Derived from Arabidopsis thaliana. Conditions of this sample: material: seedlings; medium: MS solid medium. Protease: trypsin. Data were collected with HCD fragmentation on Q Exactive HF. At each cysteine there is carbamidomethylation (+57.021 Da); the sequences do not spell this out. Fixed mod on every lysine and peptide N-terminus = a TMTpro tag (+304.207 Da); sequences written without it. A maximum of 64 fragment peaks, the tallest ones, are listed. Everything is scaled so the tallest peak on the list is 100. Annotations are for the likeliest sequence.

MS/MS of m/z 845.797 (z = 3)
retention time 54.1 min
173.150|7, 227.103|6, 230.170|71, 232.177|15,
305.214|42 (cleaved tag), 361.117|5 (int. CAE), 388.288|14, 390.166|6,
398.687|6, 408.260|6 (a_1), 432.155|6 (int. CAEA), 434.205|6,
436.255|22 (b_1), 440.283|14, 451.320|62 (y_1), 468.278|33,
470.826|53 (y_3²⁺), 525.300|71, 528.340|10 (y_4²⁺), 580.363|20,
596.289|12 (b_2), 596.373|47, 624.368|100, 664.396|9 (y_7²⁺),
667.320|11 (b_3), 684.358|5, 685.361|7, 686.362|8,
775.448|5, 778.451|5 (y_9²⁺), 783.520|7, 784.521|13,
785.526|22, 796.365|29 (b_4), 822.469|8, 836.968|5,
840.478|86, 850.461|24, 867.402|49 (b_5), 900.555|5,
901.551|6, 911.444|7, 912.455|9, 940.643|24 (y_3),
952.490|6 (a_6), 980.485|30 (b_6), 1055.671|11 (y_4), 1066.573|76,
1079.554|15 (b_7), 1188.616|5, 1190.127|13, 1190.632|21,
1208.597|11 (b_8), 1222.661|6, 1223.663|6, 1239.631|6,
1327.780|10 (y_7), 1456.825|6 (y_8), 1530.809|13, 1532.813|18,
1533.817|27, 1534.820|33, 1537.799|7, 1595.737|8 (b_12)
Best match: MCAEAIVEGSQN[Deamidated]GKK [99%]
Modifications: deamidation on N12; Intensity explained: 34%; Bonds covered: 11 of 14; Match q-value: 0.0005